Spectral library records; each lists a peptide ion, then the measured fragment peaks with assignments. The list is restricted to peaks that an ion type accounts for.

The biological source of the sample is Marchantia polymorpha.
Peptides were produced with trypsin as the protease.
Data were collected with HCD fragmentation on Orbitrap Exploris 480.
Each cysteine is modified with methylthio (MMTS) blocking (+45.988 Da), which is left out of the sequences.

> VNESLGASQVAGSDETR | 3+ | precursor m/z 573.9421
129.066 8 internal GA
143.118 3 internal LG-CO
158.092 2 y_1-NH3
171.112 5 internal LG
175.119 9 y_1
186.123 2 a_2
197.092 6 b_2-NH3
198.087 7 internal SQ-H2O
214.118 13 b_2
216.098 14 internal SQ
226.082 2 internal NE-H2O
244.092 10 internal NE
245.076 2 internal DE
258.144 2 internal SLG
259.139 4 y_2-NH3
276.166 15 y_2
313.113 4 internal NES-H2O
315.166 3 a_3
323.643 2 y_6-H2O++
329.182 3 internal SLGA
331.122 4 internal NES
343.161 6 b_3
344.157 2 internal GASQ
359.161 3 y_7-H2O++
405.208 14 y_3
412.182 3 b_4-H2O
413.166 3 b_4-NH3
430.192 5 b_4
515.281 2 a_5
520.235 8 y_4
525.266 4 b_5-H2O
543.277 3 b_5
582.288 3 b_6-H2O
583.276 2 b_6-NH3
600.297 7 b_6
607.267 13 y_5
643.340 3 a_7
646.274 4 y_6-H2O
647.266 3 y_6-NH3
653.322 4 b_7-H2O
654.311 5 b_7-NH3
664.288 79 y_6
671.335 10 b_7
717.313 4 y_7-H2O
718.305 2 y_7-NH3
735.325 100 y_7
740.354 4 b_8-H2O
816.389 2 y_8-H2O
834.393 30 y_8
868.419 3 b_9-H2O
886.423 6 b_9
945.420 4 y_9-NH3
962.457 3 y_9
1049.485 3 y_10
1177.535 2 y_12
Estimated probability: 0.99

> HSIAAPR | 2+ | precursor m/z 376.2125
158.093 2 y_1-NH3
173.128 4 internal SI-CO
175.119 9 y_1
185.127 1 internal IA
197.103 12 a_2
201.124 2 internal SI
207.087 4 b_2-H2O
225.098 37 b_2
255.145 38 y_2-NH3
272.158 3 internal SIA
320.171 1 b_3-H2O
326.182 8 y_3-NH3
338.182 3 b_3
343.210 5 y_3
367.208 25 prec-H2O++
409.220 1 b_4
414.245 25 y_4
462.245 2 b_5-H2O
480.255 2 b_5
527.329 47 y_5
596.352 4 y_6-H2O
614.361 100 y_6
Estimated probability: 0.99

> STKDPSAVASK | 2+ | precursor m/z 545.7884
129.102 100 y_1-H2O
147.113 19 y_1
161.092 22 a_2
189.087 11 b_2
234.145 12 y_2
305.181 10 y_3
432.208 18 b_4
451.751 14 y_9++
659.370 63 y_7
774.398 27 y_8
Estimated probability: 0.99